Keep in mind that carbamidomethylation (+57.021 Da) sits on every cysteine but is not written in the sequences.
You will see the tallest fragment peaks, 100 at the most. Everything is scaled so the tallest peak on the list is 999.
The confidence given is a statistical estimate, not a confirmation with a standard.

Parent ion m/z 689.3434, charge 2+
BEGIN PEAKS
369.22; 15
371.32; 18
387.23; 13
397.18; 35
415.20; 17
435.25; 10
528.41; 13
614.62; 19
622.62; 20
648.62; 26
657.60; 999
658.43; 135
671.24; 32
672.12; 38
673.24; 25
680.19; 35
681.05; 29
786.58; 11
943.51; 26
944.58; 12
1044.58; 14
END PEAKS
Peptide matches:
#1 LREETNAEM[+15.9949]LR (low)
Peak identities: 435.25 y3, 943.51 b8, 944.58 b8 iso1

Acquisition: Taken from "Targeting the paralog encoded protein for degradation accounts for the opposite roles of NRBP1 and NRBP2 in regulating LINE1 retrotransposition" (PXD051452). Taxon: Homo sapiens. Sample details: strain: MCF-7; material: cells; extract: immunoprecipitate, in-gel trypsin digest. Digestion protease: trypsin. Fragment masses are of low resolution, good to about 0.5 m/z.